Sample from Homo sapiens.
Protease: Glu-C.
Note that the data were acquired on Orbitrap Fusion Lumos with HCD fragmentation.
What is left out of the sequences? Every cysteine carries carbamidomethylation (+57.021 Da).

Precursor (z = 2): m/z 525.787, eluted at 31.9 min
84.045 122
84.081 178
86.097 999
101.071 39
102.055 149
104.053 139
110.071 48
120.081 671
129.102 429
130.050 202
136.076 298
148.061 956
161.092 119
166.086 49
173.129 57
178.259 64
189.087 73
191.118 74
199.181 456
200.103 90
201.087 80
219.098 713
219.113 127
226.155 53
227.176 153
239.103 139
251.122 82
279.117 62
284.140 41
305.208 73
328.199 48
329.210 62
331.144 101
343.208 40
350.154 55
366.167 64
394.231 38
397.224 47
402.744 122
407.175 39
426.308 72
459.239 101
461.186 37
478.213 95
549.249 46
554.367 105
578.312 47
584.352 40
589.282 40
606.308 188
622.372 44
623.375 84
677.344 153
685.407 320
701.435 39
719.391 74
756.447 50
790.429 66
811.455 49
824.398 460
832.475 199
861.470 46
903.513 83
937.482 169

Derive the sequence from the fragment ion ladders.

Precursor at m/z 525.787 and 2+, hence neutral mass 1049.559 Da.

y-ion series, C-terminus onward, starting at 19.018 (water plus a proton):
y1 148.061: +129.043 = E
y2 219.098: +71.037 = A
y3 366.167: +147.069 = F
y? 824.398: +458.231 = a gap (residues unknown)
y? 937.482: +113.084 = L/I
Taking the last y ion from MH+ leaves 113.08 = L/I

b series read N-terminus first; origin at a proton (1.007):
b2 227.176: +226.169 = maybe L/I + L/I
b4 426.308: +199.132 = a gap that may be A + K (this step gives no order)
b5 554.367: +128.059 = Q
b6 685.407: +131.040 = M
b7 832.475: +147.068 = F
b8 903.513: +71.038 = A
From the last b ion up to MH+ less water: 129.04 = E

Result: LL[199.132]QMFAE, incomplete where a mass is shown. Each L may be isoleucine.

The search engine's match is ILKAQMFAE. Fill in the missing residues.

199.132 Da is KA, whose residues add up to 199.132.
Total: 1049.558 Da calculated, 1049.559 Da from the precursor.

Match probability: 99%
Fragment annotation: 84.05 imm. E-H2O, 84.08 imm. K-NH3, 86.10 imm. L/I, 101.07 imm. Q, 102.06 imm. E, 104.05 imm. M, 120.08 imm. F, 130.05 y1-H2O, 148.06 y1, 191.12 int(FA-CO), 199.18 a2, 200.10 int(AQ), 201.09 y2-H2O, 219.10 y2, 219.11 int(FA), 227.18 b2, 251.12 int(MF-CO), 279.12 int(MF), 328.20 int(KAQ), 331.14 int(AQM), 343.21 b6^2+, 350.15 int(MFA), 366.17 y3, 407.18 int(QMF), 426.31 b4, 459.24 int(KAQM), 478.21 int(AQMF), 554.37 b5, 685.41 b6, 824.40 y7, 832.48 b7, 903.51 b8, 937.48 y8